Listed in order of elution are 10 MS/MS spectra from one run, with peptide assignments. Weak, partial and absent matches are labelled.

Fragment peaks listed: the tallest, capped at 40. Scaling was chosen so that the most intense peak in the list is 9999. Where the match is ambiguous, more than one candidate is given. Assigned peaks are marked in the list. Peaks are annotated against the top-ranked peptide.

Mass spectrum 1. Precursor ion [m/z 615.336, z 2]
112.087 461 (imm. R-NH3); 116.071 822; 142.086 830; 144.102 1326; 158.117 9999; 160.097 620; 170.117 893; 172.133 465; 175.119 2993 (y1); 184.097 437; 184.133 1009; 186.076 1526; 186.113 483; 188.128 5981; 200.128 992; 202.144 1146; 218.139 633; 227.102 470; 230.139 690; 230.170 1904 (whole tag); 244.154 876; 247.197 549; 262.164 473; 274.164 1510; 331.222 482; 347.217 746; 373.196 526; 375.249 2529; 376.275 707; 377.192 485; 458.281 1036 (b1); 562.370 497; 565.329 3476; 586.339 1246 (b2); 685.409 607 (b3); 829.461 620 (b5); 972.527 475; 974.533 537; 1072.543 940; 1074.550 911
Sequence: [+229.1629]-K[+100.0160]QVSGPER
Confidence: weak, 40%

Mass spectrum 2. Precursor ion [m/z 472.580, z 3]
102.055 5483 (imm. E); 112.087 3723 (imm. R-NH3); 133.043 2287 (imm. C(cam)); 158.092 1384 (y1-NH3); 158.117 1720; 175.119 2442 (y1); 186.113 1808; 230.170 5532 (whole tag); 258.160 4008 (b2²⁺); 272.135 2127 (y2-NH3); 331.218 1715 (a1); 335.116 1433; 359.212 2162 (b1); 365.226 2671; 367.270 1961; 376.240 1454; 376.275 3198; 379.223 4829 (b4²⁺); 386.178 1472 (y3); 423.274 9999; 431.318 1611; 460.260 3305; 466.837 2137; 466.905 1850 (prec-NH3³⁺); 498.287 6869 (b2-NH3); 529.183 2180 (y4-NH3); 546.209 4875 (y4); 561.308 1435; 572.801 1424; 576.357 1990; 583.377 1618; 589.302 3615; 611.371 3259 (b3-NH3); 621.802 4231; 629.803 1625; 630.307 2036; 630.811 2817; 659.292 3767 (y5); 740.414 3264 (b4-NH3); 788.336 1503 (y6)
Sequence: [+229.1629]-ERLELC[+57.0215]D[-18.0106]NR
Confidence: strong, 90%

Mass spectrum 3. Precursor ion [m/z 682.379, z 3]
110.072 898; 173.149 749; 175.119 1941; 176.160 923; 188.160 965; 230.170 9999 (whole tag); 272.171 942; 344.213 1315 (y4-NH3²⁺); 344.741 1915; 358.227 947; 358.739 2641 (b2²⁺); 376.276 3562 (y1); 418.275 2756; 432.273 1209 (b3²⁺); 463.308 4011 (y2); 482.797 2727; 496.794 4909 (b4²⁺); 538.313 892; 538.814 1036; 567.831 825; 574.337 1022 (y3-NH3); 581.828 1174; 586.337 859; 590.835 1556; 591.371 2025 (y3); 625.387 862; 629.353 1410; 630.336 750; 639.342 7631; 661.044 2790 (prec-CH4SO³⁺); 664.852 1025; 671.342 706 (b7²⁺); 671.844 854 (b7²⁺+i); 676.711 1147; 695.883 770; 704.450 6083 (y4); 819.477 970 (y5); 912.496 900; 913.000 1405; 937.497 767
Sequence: [+229.1629]-K[+229.1629]EFEM[+15.9949]SN[+0.9840]LQSK[+229.1629]
Confidence: very strong, 99%

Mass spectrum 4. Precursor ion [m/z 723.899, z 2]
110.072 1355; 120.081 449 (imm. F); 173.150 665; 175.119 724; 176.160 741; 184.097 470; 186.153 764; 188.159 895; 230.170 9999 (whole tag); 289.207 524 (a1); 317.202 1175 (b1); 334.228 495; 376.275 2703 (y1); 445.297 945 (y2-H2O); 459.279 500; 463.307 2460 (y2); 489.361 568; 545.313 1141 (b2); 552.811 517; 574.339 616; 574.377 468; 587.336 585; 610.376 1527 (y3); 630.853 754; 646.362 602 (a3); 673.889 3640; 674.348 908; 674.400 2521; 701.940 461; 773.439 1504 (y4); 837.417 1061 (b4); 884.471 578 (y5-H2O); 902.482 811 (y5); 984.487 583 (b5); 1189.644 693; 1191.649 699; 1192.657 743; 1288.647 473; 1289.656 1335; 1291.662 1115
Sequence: [+229.1629]-SK[+100.0160]EYFSK[+229.1629]
Confidence: strong, 90%

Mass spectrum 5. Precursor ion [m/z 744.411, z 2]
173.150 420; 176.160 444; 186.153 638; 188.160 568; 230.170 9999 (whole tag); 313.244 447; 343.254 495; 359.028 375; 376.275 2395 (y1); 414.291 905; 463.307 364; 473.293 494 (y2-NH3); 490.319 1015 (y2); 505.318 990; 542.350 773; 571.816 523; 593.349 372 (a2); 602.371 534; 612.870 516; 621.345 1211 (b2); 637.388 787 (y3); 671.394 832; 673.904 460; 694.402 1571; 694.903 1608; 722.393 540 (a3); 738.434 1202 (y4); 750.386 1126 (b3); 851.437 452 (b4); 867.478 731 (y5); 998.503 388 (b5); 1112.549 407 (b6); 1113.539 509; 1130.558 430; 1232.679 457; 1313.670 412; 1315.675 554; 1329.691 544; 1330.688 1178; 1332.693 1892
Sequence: [+229.1629]-YK[+100.0160]ETFNK[+229.1629]
Confidence: strong, 90%

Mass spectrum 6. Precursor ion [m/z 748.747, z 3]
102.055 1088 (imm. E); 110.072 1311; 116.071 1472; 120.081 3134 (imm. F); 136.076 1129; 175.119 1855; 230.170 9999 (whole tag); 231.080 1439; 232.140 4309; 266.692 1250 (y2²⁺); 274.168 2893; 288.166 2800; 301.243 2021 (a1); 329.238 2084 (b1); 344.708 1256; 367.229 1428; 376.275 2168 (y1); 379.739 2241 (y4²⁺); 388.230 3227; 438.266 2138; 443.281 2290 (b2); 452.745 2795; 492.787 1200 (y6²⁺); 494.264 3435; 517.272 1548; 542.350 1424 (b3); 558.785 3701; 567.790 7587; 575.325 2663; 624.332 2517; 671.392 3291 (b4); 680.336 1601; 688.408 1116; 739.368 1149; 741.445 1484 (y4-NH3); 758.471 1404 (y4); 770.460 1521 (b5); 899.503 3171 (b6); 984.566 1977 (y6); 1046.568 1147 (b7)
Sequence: [+229.1629]-VNVEVEFAE[+14.0157]PEPERK[+229.1629]
Confidence: strong, 85%

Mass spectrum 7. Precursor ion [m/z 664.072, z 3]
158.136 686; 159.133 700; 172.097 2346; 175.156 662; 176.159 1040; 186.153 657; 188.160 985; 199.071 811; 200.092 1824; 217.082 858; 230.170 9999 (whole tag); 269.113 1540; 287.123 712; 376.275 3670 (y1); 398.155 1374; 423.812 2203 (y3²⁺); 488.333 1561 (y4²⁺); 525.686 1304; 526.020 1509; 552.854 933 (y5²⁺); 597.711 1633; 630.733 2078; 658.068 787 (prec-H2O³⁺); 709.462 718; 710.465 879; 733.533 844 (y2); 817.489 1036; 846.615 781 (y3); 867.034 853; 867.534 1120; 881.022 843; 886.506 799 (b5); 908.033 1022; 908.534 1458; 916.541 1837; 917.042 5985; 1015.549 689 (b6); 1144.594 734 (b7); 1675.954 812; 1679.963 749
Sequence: [+229.1629]-VSELK[+100.0160]EELK[+229.1629]K[+229.1629]
Confidence: strong, 90%

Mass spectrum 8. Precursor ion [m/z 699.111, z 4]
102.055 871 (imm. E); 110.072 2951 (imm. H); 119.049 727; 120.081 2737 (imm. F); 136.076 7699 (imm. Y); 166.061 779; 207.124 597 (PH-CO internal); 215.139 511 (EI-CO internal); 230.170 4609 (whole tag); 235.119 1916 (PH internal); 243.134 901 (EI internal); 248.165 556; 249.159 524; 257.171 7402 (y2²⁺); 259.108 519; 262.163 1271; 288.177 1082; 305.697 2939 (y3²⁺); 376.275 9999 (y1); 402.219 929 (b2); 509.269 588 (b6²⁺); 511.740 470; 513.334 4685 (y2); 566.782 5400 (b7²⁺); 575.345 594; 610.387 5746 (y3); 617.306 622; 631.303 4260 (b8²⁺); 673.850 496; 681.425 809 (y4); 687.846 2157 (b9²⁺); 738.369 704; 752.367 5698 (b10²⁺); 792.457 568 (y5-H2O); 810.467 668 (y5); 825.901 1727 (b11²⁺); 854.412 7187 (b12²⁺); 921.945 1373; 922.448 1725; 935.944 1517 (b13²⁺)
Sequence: [+229.1629]-GDRW[+31.9898]IQDEIEFGYIEAPHK[+229.1629]
Confidence: strong, 85%

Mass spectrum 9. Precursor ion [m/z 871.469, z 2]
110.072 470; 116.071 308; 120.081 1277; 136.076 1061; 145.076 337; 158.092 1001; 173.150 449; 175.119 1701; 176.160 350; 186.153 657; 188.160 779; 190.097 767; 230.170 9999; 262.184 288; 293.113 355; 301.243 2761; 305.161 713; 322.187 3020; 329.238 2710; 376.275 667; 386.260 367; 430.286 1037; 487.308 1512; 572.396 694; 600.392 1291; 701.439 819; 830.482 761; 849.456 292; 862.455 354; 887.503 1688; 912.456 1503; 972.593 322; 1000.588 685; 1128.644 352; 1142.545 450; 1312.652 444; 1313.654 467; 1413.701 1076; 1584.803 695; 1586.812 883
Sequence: no peptide assigned

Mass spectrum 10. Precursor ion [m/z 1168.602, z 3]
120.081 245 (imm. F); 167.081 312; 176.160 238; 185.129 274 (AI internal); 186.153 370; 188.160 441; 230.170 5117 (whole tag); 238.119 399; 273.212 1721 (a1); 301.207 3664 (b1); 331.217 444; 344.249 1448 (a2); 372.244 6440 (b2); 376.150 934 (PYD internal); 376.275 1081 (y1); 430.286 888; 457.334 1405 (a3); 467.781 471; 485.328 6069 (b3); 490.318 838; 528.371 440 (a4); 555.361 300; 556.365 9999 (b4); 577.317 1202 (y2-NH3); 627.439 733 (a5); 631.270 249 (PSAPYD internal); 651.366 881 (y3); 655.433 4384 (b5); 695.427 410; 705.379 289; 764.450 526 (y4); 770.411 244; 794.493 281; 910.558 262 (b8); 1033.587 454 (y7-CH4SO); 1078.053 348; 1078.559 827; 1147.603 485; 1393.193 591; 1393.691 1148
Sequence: [+229.1629]-AAIAVPSAPYDITC[+57.0215]LESFRDSM[+15.9949]VLGW[+31.9898]K[+229.1629]
Confidence: very weak, 35%

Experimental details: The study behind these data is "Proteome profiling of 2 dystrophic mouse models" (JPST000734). The biological source of the sample is Mus musculus. Muscle cryosections lysed in SDS, filter-aided digestion with trypsin, TMT10plex labelling, IPG-IEF pH 3.7-4.9 peptide fractionation; nanoLC C18 with DMSO/formic acid gradient, Q Exactive data-dependent top-5 HCD. Experimental condition: strain: C57BL/6 background; material: tibialis anterior muscle; health: mixed: healthy and Duchenne muscular dystrophy models; multiplexed genotypes: wild type, mdx, mdx52 (3 mice each); fraction: IEF fraction 51. Protease used: trypsin. Tandem mass spectra were obtained on Q Exactive by means of HCD fragmentation.